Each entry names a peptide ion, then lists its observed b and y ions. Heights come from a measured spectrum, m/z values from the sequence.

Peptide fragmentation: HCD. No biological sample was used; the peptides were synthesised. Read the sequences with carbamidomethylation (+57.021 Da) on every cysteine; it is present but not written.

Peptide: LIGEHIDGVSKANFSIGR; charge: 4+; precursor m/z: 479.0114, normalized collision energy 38
<pre>
> 175.119 0.170 y_1
> 227.175 0.130 b_2
> 232.140 0.140 y_2
> 345.224 0.150 y_3
> 432.257 0.590 y_4
> 446.754 0.120 y_8^2
> 490.270 0.140 y_9^2
> 500.935 0.130 y_14^3
> 550.298 0.070 b_5
> 562.957 0.030 y_16^3
> 568.315 0.140 y_11^2
> 579.325 0.530 y_5
> 600.651 0.020 y_17^3
> 625.828 0.230 y_12^2
> 682.370 0.130 y_13^2
> 693.368 0.690 y_6
> 750.900 0.040 y_14^2
> 764.405 1.000 y_7
> 892.500 0.140 y_8
> 979.532 0.310 y_9
> 1135.622 0.040 y_11
> 1250.649 0.070 y_12
> 1363.733 0.020 y_13
</pre>

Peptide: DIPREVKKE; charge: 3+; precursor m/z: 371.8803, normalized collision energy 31
<pre>
> 148.060 0.080 y_1
> 229.118 0.070 b_2
> 252.163 0.030 y_4^2
> 276.155 0.220 y_2
> 394.735 0.010 y_6^2
> 404.250 0.040 y_3
> 443.261 1.000 y_7^2
> 482.272 0.100 b_4
</pre>

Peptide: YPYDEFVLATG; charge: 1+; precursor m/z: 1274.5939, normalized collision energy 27
<pre>
> 261.123 0.100 b_2
> 361.208 0.020 y_4
> 424.187 0.060 b_3
> 539.214 0.220 b_4
> 668.256 0.330 b_5
> 815.325 0.640 b_6
> 914.393 1.000 b_7
> 1027.477 0.560 b_8
> 1098.514 0.350 b_9
> 1199.562 0.120 b_10
</pre>

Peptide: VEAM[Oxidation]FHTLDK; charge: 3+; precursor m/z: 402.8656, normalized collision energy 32
<pre>
> 147.113 0.950 y_1
> 229.118 0.440 b_2
> 262.140 1.000 y_2
> 300.155 0.040 b_3
> 307.169 0.230 y_5^2
> 375.224 0.380 y_3
> 380.703 0.200 y_6^2
> 454.221 0.210 y_7^2
> 476.271 1.000 y_4
> 489.739 0.230 y_8^2
> 554.261 0.030 y_9^2
> 613.330 0.820 y_5
> 760.399 0.750 y_6
> 832.366 0.090 b_7
> 907.434 0.090 y_7
> 978.471 0.020 y_8
</pre>

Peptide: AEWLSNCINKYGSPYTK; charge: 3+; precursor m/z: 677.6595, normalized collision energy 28
<pre>
> 147.113 0.020 y_1
> 201.087 0.230 b_2
> 248.160 0.040 y_2
> 387.166 0.180 b_3
> 472.248 0.030 y_8^2
> 500.250 0.040 b_4
> 508.277 0.080 y_4
> 529.269 0.030 y_9^2
> 595.309 0.030 y_5
> 652.330 0.100 y_6
> 665.827 0.050 y_11^2
> 722.848 0.120 y_12^2
> 766.364 1.000 y_13^2
> 815.393 0.110 y_7
> 822.906 0.650 y_14^2
> 892.409 0.020 b_15^2
> 915.946 0.710 y_15^2
> 943.488 0.030 y_8
> 980.467 0.010 y_16^2
> 1057.531 0.050 y_9
> 1170.615 0.030 y_10
</pre>

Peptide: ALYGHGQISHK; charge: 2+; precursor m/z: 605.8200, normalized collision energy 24
<pre>
> 147.113 0.080 y_1
> 185.128 0.130 b_2
> 284.172 0.100 y_2
> 348.192 0.080 b_3
> 371.204 0.160 y_3
> 403.717 0.140 y_7^2
> 405.213 0.070 b_4
> 432.228 0.210 y_8^2
> 513.759 1.000 y_9^2
> 532.767 0.140 b_10^2
> 542.272 0.330 b_5
> 570.301 0.080 y_10^2
> 599.294 0.110 b_6
> 669.368 0.240 y_6
> 727.352 0.070 b_7
> 806.427 0.140 y_7
> 840.436 0.130 b_8
> 863.448 0.210 y_8
> 927.468 0.090 b_9
> 1026.512 0.160 y_9
> 1064.527 0.100 b_10
</pre>

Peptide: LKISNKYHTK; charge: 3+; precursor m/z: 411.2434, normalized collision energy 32
<pre>
> 147.113 0.430 y_1
> 242.186 0.380 b_2
> 248.160 0.460 y_2
> 355.270 0.100 b_3
> 385.219 0.530 y_3
> 395.714 0.170 y_6^2
> 439.230 0.490 y_7^2
> 495.772 0.590 y_8^2
> 548.283 0.570 y_4
> 559.819 0.300 y_9^2
> 676.378 0.230 y_5
> 790.421 0.280 y_6
> 877.453 1.000 y_7
> 990.537 0.220 y_8
</pre>

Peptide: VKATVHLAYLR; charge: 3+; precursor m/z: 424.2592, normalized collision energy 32
<pre>
> 175.119 0.200 y_1
> 228.171 0.040 b_2
> 288.203 0.050 y_2
> 299.208 0.010 b_3
> 318.695 0.050 b_6^2
> 386.727 0.530 y_6^2
> 400.255 0.040 b_4
> 436.261 0.100 y_7^2
> 451.266 0.140 y_3
> 486.785 0.090 y_8^2
> 492.287 0.040 b_9^2
> 499.324 0.010 b_5
> 522.303 1.000 y_4
> 586.351 0.200 y_10^2
> 635.388 0.670 y_5
> 636.383 0.220 b_6
> 772.446 0.410 y_6
> 871.515 0.110 y_7
> 972.562 0.080 y_8
> 1043.600 0.040 y_9
</pre>

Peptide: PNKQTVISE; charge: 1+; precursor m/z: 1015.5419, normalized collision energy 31
<pre>
> 212.103 0.210 b_2
> 340.198 0.490 b_3
> 468.257 0.560 b_4
> 569.304 0.370 b_5
> 668.373 0.850 b_6
> 781.457 1.000 b_7
> 804.446 0.140 y_7
> 868.489 0.230 b_8
> 918.489 0.060 y_8
</pre>

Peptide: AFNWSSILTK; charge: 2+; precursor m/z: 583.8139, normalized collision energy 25
<pre>
> 147.113 0.050 y_1
> 219.113 0.420 b_2
> 248.160 0.110 y_2
> 333.156 0.290 b_3
> 361.245 0.090 y_3
> 417.740 0.020 y_7^2
> 474.329 0.030 y_4
> 474.761 0.280 y_8^2
> 519.235 0.070 b_4
> 548.295 0.140 y_9^2
> 561.361 0.150 y_5
> 606.267 0.020 b_5
> 648.393 0.690 y_6
> 806.383 0.020 b_7
> 834.472 0.560 y_7
> 919.467 0.010 b_8
> 948.515 1.000 y_8
> 1020.515 0.010 b_9
> 1095.583 0.010 y_9
</pre>

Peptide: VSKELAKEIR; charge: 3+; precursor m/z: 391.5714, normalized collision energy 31
<pre>
> 175.119 0.220 y_1
> 187.108 0.050 b_2
> 273.174 0.030 y_4^2
> 288.203 0.280 y_2
> 308.692 0.030 y_5^2
> 365.235 0.040 y_6^2
> 417.246 0.200 y_3
> 429.756 0.130 y_7^2
> 444.245 0.020 b_4
> 493.803 0.300 y_8^2
> 537.319 1.000 y_9^2
> 545.341 0.190 y_4
> 616.378 0.270 y_5
> 729.462 0.270 y_6
> 858.504 0.360 y_7
</pre>